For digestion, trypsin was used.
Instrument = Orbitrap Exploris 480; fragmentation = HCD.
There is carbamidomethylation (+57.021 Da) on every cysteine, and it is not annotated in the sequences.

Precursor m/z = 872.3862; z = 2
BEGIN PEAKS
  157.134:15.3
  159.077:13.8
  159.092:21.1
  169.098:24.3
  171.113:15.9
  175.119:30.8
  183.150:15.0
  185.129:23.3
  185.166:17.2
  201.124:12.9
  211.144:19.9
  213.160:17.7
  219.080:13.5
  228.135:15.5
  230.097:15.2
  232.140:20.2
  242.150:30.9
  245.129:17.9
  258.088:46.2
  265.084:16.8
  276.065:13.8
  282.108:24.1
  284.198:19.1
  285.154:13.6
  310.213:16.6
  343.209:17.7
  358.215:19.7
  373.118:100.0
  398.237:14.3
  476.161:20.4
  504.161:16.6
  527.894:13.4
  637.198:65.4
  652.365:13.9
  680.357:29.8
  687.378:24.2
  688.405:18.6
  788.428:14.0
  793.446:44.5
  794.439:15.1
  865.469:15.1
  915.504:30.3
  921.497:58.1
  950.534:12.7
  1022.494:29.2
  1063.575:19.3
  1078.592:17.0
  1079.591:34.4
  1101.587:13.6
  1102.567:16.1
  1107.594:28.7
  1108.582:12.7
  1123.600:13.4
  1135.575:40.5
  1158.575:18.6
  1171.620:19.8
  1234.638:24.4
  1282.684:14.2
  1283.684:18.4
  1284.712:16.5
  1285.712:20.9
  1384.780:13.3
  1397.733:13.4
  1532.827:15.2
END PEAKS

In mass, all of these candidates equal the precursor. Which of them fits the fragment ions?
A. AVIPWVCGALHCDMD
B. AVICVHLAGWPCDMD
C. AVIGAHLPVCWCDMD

Best fit: B
How many b and y ions does each candidate match? 3 for A, 8 for B and 3 for C.

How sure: 0.99
Assigned peaks:
159.09 imm(W)
171.11 b2
242.15 internal-LAG
265.08 y2
284.20 b3
373.12 internal-PCD
504.16 internal-PCDM
637.20 y5
652.37 a6
680.36 b6
793.45 b7
921.50 b9
1079.59 a10
1107.59 b10